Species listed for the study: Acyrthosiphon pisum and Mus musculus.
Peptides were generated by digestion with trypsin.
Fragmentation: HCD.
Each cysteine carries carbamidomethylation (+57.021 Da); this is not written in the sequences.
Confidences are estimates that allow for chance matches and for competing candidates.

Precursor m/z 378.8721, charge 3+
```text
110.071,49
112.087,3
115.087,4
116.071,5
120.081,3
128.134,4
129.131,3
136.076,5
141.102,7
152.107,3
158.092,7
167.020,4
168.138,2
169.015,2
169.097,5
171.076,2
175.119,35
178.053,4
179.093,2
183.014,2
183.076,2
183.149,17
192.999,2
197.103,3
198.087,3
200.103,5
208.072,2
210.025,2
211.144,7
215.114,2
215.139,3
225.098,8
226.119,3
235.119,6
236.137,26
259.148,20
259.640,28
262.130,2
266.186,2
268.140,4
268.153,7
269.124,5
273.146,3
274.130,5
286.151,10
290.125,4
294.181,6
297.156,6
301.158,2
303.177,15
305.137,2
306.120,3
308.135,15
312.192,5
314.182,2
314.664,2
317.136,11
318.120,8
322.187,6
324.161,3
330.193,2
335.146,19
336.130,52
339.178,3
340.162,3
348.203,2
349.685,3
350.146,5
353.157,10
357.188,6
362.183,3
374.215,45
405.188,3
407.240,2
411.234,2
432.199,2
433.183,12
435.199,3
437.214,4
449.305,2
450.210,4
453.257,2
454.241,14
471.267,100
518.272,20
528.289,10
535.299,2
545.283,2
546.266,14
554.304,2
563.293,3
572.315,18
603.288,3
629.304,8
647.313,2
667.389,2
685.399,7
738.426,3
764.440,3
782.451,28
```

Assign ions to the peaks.
175.119: y1 +R | 303.177: y2 +Q | 374.215: y3 +A | 471.267: y4 +P | 236.137: y4 2+ | 572.315: y5 +T | 685.399: y6 +L | 782.451: y7 +P | 353.157: b3 +QSH | 450.210: b4 +P | 563.293: b5 +L | 158.092: y1-NH3 | 286.151: y2-NH3 | 357.188: y3-NH3 | 453.257: y4-H2O | 454.241: y4-NH3 | 554.304: y5-H2O | 667.389: y6-H2O | 764.440: y7-H2O | 198.087: b2-H2O | 335.146: b3-H2O | 336.130: b3-NH3 | 432.199: b4-H2O | 433.183: b4-NH3 | 545.283: b5-H2O | 546.266: b5-NH3 | 273.146: b5-H2O 2+ | 647.313: b6-NH3 | 324.161: b6-NH3 2+ | 535.299: a5 | 141.102: internal PA-CO | 169.097: internal PA | 183.149: internal PL-CO | 197.103: internal SH-CO | 200.103: internal AQ | 211.144: internal PL | 215.139: internal LT | 225.098: internal SH | 235.119: internal HP | 294.181: internal PLT-H2O | 297.156: internal PAQ | 312.192: internal PLT | 348.203: internal HPL | 110.071: immonium H | 112.087: immonium R-NH3

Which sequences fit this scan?
1. QSHPLTPAQR, 99%

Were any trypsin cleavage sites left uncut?
No site was missed.

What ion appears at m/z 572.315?
The identity of the m/z 572.315 peak is y5: the last 5 residues (TPAQR), charge 1+.

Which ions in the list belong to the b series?
b3, b4 and b5.